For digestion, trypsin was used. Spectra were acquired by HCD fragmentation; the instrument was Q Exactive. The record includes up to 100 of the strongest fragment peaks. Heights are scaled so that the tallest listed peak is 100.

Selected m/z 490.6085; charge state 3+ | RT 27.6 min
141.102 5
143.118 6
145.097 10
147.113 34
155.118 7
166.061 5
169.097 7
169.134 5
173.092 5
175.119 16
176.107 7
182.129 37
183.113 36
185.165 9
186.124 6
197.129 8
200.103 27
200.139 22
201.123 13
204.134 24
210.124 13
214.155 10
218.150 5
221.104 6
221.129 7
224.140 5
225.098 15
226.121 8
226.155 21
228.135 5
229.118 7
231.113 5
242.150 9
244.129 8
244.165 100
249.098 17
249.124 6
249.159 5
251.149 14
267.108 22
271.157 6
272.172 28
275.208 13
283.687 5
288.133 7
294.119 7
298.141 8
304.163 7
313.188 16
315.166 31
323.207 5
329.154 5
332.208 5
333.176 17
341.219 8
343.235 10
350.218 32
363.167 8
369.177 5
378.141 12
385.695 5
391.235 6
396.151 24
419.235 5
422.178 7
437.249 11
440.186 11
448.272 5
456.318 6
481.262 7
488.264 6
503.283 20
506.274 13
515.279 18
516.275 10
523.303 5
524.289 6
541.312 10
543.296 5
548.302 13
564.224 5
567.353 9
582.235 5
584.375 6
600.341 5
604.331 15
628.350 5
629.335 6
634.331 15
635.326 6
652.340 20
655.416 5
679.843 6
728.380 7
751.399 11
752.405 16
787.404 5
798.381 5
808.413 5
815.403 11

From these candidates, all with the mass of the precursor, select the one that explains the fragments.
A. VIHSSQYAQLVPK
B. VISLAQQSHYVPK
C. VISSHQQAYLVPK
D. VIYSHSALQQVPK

Answer: A, VIHSSQYAQLVPK. Ion types: b and y; matched: 11 for A, 4 for B, 7 for C and 4 for D.

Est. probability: 0.99
Peak annotations:
- 147.113: y1
- 244.165: y2
- 343.235: y3
- 456.318: y4
- 584.375: y5
- 655.416: y6
- 629.335: y11(2+)
- 350.218: b3
- 437.249: b4
- 652.340: b6
- 815.403: b7
- 226.155: y2-H2O
- 567.353: y5-NH3
- 332.208: b3-H2O
- 419.235: b4-H2O
- 210.124: b4-H2O(2+)
- 506.274: b5-H2O
- 634.331: b6-H2O
- 798.381: b7-NH3
- 185.165: a2
- 787.404: a7
- 313.188: int AQL
- 341.219: int QLV
- 363.167: int QYA
- 440.186: int HSSQ